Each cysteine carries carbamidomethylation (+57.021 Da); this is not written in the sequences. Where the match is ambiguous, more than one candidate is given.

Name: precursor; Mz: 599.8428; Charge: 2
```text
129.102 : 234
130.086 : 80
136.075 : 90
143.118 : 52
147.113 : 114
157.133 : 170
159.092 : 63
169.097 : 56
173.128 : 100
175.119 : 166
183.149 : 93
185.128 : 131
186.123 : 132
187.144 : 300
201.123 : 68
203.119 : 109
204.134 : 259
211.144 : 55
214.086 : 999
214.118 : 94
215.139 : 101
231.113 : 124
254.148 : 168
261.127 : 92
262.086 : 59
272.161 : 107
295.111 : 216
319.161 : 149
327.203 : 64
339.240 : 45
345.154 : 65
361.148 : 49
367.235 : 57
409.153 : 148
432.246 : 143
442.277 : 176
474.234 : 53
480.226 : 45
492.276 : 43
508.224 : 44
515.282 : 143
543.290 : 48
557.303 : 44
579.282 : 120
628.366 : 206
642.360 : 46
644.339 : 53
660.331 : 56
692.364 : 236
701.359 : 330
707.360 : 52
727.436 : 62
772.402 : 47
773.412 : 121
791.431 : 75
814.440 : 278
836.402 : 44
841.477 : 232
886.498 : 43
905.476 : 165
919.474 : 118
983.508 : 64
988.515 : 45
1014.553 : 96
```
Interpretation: ALSIIGSDAPVR (confidence 99%)
Molecular formula: C52H91N15O17; Monoisotopic mass: 1197.6717 Da; Precursor mass error: -0.6 ppm; Bonds covered: 8 of 11; Organism: Cupriavidus metallidurans; Precursor neutral mass: 1197.671 Da
Labelled peaks: 157.133 (a2) | 175.119 (y1) | 185.128 (b2) | 254.148 (b3-H2O) | 272.161 (b3) | 367.235 (b4-H2O) | 442.277 (y4) | 557.303 (y5) | 644.339 (y6) | 701.359 (y7) | 814.440 (y8) | 1014.553 (y10)
Likely also present: FM(ox)NVLM(ox)LDGK (2+, m/z 600.29): 147.113 (y1) | 204.134 (y2) | 295.111 (b2) | 319.161 (y3) | 409.153 (b3) | 432.246 (y4) | 508.224 (b4) | 579.282 (y5) | 692.364 (y6) | 791.431 (y7) | 905.476 (y8)

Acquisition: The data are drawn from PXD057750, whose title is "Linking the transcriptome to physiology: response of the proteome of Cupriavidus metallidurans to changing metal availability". Species of origin: Cupriavidus metallidurans CH34. The sample: medium: Tris-buffered mineral salt medium with sodium gluconate. Digested with trypsin. Mass spectrometer Orbitrap Exploris 480, fragmentation HCD.